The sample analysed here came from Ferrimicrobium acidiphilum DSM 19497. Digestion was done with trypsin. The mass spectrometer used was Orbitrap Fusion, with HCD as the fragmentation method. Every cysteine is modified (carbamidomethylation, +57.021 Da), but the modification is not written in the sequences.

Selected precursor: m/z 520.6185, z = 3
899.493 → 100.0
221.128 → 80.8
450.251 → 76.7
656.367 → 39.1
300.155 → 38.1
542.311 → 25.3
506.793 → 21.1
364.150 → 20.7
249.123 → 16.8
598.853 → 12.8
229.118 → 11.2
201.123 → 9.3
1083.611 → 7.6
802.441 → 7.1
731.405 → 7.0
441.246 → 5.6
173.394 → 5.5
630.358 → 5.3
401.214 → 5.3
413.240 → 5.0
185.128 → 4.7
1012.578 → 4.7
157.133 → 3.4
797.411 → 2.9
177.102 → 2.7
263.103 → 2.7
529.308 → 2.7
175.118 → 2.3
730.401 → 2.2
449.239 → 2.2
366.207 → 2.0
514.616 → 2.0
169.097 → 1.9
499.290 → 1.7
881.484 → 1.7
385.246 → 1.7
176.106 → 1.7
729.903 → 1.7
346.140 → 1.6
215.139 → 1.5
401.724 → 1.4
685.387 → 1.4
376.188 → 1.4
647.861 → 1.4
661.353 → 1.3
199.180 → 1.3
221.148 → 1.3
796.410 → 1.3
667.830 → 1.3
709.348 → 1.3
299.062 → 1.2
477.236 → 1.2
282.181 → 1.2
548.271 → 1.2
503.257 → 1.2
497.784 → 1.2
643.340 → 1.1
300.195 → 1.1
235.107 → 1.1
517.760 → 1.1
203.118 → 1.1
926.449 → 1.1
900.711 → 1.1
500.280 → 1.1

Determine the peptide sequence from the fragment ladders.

Precursor m/z 520.6185 at 3+ works out to 1558.834 Da neutral mass.

For the y series, read from the C-terminus and start from water plus a proton (19.018):
y1 175.118: +156.100 = R
y3 401.214: +226.096 = a mass that would fit E + P
y4 529.308: +128.094 = K
y5 630.358: +101.050 = T
y6 731.405: +101.047 = T
y7 802.441: +71.036 = A
y8 899.493: +97.052 = P
y9 1012.578: +113.085 = L/I
y10 1083.611: +71.033 = A
Whole peptide (MH+) minus the last y ion: 476.23 = an unread stretch

b series, read from the N-terminus, starting from a proton (1.007):
b2 249.123: +248.116 = a mass that would fit F + T
b3 364.150: +115.027 = D
b4 477.236: +113.086 = L/I
b5 548.271: +71.035 = A
b6 661.353: +113.082 = L/I

These steps get as far as {248.116}DLALPATTK{226.096}R, leaving the gaps open. L stands for leucine or isoleucine, which have the same mass.

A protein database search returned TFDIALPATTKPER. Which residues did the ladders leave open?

248.116 Da is TF, whose residues add up to 248.116.
226.096 Da is PE, whose residues add up to 226.095.
The whole peptide comes to 1558.836 Da, against 1558.834 measured.

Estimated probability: 99%
Annotation:
175.118: y1+
401.214: y3+
529.308: y4+
630.358: y5+
731.405: y6+
366.207: y6++
802.441: y7+
401.724: y7++
899.493: y8+
450.251: y8++
1012.578: y9+
506.793: y9++
1083.611: y10+
542.311: y10++
598.853: y11++
656.367: y12++
729.903: y13++
249.123: b2+
364.150: b3+
477.236: b4+
548.271: b5+
661.353: b6+
881.484: y8-H2O+
441.246: y8-H2O++
497.784: y9-H2O++
346.140: b3-H2O+
643.340: b6-H2O+
221.128: a2+
449.239: a4+
514.616: prec-H2O+++
157.133: internal IA-CO
169.097: internal PA
185.128: internal IA
201.123: internal DI-CO
229.118: internal DI
235.107: internal FD-CO
263.103: internal FD
282.181: internal ALP
300.155: internal DIA
376.188: internal FDI
413.240: internal DIAL
499.290: internal PATTK
730.401: y13++ 13C